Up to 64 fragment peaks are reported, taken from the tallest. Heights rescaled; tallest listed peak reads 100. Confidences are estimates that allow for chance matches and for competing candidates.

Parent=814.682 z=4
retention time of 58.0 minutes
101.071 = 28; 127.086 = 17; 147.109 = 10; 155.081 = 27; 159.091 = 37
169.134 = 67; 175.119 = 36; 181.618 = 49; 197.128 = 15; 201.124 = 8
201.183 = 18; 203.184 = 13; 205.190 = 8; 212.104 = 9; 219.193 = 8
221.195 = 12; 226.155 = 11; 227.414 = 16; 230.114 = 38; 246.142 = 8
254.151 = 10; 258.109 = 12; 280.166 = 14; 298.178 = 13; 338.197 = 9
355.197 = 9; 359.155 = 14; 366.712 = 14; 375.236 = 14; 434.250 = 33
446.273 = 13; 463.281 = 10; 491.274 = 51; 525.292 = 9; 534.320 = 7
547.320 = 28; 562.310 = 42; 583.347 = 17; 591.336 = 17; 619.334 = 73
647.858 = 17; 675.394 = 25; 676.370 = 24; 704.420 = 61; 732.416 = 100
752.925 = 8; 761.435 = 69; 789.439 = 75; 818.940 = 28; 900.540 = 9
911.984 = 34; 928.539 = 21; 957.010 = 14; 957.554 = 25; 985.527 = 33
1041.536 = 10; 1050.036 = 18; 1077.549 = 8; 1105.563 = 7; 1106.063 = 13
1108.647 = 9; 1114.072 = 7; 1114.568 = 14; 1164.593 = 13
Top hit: (itraq8)-EQLGPVTQEFWDNLEK(itraq8)E(cam)TASLR (low); or (itraq8)-EQLGPVTQEFWDNLE(cam)K(itraq8)ETASLR (very low)
Peaks accounted for, assuming the first: y(1) +R = 175.12, y(3) +SL = 375.24, y(4) +A = 446.27, y(5) +T = 547.32, y(7)²⁺ +K(itraq8)E(cam) = 583.35, y(8)²⁺ +E = 647.86, y(9)²⁺ +L = 704.42, y(10)²⁺ +N = 761.44, y(11)²⁺ +D = 818.94, y(12)²⁺ +W = 911.98, y(13)²⁺ +F = 985.53, y(14)²⁺ +E = 1050.04, y(15)²⁺ +Q = 1114.07, y(16)²⁺ +T = 1164.59, b(1) +(itraq8)-E = 434.25, b(2) +Q = 562.31, b(3) +L = 675.39, b(4) +G = 732.42, b(6) +PV = 928.54, y(10)-NH3²⁺ = 752.93, y(14)-NH3²⁺ = 1041.54, y(15)-NH3²⁺ = 1105.56, a(2) = 534.32, internal GP-CO = 127.09, internal GP = 155.08, internal PV-CO = 169.13, internal PV = 197.13, internal VT = 201.12, internal TQ-H2O = 212.10, internal TQ = 230.11, internal GPV = 254.15, internal QE = 258.11, internal PVT-H2O = 280.17, internal PVT = 298.18, internal GPVT = 355.20, internal TQE = 359.16, imm(Q) = 101.07, imm(W) = 159.09, y(15)-NH3²⁺ iso1 = 1106.06, y(15)²⁺ iso1 = 1114.57

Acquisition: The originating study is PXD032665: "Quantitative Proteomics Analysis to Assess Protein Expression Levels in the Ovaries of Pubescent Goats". The sample originates from Capra hircus. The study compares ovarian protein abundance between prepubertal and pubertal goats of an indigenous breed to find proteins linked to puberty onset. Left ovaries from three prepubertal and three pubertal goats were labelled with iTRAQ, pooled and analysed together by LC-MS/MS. Conditions of this sample: strain: Anhui white goat; material: ovary; itraq mix: prepubertal and pubertal ovaries. The proteins underwent trypsin digestion. Instrument of acquisition: Q Exactive HF.